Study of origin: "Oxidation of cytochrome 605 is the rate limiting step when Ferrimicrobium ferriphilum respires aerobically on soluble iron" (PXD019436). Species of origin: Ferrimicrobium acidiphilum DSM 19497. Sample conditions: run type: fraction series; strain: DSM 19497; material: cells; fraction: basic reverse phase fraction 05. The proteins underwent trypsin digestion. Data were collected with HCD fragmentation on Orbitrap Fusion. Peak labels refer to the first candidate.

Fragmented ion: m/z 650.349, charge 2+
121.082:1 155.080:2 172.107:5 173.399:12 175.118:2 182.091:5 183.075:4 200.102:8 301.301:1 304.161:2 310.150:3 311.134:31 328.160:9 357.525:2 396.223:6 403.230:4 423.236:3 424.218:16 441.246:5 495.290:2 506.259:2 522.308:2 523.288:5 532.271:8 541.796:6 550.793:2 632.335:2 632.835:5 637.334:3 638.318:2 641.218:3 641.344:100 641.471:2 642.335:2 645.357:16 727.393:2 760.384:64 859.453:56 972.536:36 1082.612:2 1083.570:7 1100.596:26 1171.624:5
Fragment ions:
ion	m/z
y1	175.118
y2	304.161
y3	403.230
y4	532.271
y5	645.357
y6	760.384
y7	859.453
y8	972.536
y9	1100.596
y9^2+	550.793
y10	1171.624
b2	200.102
b3	328.160
b4	441.246
y9-17	1083.570
y9-18^2+	541.796
b2-18	182.091
b2-17	183.075
b3-18	310.150
b3-17	311.134
b4-18	423.236
b4-17	424.218
b5-18	522.308
b5-17	523.288
b6-18	637.334
b6-17	638.318
a2	172.107
parent-18^2+	641.344
Leading candidate: QAQLVDLEVER
P(correct): 99%
Modifications: none
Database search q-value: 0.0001
Protein: Heme exporter protein C (ccmC, A0A0D8FSX3)
Species: Ferrimicrobium acidiphilum
Order taken from the database: none